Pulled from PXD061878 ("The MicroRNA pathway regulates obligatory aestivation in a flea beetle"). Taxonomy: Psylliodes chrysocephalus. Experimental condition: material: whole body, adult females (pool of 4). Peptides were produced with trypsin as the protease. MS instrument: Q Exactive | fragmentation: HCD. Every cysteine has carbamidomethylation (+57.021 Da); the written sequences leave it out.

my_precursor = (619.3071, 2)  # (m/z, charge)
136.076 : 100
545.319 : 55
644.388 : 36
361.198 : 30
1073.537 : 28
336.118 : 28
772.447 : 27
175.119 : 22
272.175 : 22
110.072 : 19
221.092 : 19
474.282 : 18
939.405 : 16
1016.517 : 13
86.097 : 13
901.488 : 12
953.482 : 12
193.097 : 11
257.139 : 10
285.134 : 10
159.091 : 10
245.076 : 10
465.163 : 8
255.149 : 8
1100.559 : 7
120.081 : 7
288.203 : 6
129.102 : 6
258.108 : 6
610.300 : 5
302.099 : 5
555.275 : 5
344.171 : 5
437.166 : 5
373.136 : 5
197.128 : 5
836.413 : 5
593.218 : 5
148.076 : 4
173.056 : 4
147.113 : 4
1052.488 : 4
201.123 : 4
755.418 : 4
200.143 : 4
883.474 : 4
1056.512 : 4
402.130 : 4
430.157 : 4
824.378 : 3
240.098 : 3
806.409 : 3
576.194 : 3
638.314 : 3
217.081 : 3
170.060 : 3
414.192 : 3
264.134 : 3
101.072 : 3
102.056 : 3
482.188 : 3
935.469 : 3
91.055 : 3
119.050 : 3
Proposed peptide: YGDEQVAIWR selected as M+1, 0.90; or HFFNFQEIR, 0.05
Mods: none; Elemental formula: C56H81N15O17; Calculated monoisotopic mass: 1235.5935 Da; Share of listed intensity explained: 72%; Bond coverage: 9 of 9; Observed mass: 1236.600 Da (M+1 peak); Residues the ladder does not order: none
What each peak is, taking the likeliest candidate: immonium L/I at 86.097; immonium Q at 101.072; immonium E at 102.056; immonium Y at 136.076; immonium W at 159.091; internal GD at 173.056; y1 at 175.119; a2 at 193.097; internal DE-CO at 217.081; b2 at 221.092; internal EQ-H2O at 240.098; internal DE at 245.076; internal EQ at 258.108; internal GDE at 302.099; b3 at 336.118; y2-NH3 at 344.171; y2 at 361.198; internal DEQ at 373.136; internal GDEQ at 430.157; a4 at 437.166; b4 at 465.163; y3 at 474.282; y4 at 545.319; b5-NH3 at 576.194; b5 at 593.218; y5 at 644.388; y6-NH3 at 755.418; y6 at 772.447; y7-H2O at 883.474; y7 at 901.488; y8 at 1016.517; y9-NH3 at 1056.512; y9 at 1073.537